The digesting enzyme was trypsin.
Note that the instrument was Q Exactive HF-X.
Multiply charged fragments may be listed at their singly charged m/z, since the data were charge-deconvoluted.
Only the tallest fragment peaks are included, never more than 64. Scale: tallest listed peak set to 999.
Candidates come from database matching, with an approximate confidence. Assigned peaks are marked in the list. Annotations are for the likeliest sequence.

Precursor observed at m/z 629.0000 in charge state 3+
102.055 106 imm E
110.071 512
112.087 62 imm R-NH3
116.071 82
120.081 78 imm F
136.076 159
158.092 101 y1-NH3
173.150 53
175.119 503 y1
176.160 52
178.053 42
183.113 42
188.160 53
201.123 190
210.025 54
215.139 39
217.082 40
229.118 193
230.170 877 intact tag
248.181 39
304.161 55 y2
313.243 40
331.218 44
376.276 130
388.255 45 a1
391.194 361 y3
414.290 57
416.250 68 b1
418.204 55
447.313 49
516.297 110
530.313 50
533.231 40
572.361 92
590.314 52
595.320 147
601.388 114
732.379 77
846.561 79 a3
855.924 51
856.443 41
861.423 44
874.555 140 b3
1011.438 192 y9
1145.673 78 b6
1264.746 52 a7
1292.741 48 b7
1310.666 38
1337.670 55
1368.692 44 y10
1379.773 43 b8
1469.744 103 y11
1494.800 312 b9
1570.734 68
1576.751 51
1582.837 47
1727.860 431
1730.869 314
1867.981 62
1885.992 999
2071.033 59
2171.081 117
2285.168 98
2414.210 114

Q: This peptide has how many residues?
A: Its length is 12 residues.

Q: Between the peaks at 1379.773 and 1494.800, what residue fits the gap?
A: Spacing 115.027 -> aspartate (D), residue mass 115.027.

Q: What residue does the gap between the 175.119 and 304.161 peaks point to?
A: The gap amounts to 129.042; the matching residue is glutamate (E) at residue mass 129.043.

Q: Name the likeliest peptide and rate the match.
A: (tmt)-WTK(tmt)PSSFSDSER
Match probability: 0.99

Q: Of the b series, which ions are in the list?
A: b1, b3, b6, b7, b8 and b9.

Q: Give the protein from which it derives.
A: LEM domain-containing protein 2 (LEMD2, Q8NC56), residues 492 to 503.

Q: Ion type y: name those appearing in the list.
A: y1, y2, y3, y9, y10 and y11.

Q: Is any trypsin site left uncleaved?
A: Missed sites: 0.